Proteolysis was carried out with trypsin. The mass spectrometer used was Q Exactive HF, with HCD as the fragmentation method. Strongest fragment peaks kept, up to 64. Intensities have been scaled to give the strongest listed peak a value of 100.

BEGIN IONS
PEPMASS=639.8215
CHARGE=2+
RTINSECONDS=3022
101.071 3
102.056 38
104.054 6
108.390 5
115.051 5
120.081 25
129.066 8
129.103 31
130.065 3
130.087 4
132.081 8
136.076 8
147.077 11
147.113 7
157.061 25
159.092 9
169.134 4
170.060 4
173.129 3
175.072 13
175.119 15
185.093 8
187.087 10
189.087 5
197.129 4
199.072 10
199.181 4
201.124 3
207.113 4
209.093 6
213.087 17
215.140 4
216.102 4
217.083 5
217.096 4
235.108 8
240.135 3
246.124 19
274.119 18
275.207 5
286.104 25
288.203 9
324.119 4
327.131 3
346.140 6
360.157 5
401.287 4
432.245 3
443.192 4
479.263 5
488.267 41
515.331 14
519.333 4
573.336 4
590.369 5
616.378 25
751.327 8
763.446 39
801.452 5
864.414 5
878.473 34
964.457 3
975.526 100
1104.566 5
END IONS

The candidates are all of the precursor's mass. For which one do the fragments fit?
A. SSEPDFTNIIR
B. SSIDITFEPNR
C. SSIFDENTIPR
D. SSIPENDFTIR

Best fit: A

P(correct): 99%
Marked peaks:
- 975.526: y8
- 488.267: y8++
- 763.446: y6
- 102.056: immonium E
- 878.473: y7
- 120.081: immonium F
- 157.061: b2-H2O
- 616.378: y5
- 286.104: b3-H2O
- 213.087: internal PD
- 175.119: y1
- 515.331: y4
- 175.072: b2
- 147.077: a2
- 199.072: internal SE-H2O
- 288.203: y2
- 185.093: internal PD-CO
- 1104.566: y9
- 479.263: y8-H2O++
- 189.087: internal SE-CO
- 360.157: internal PDF
- 217.083: internal SE
- 401.287: y3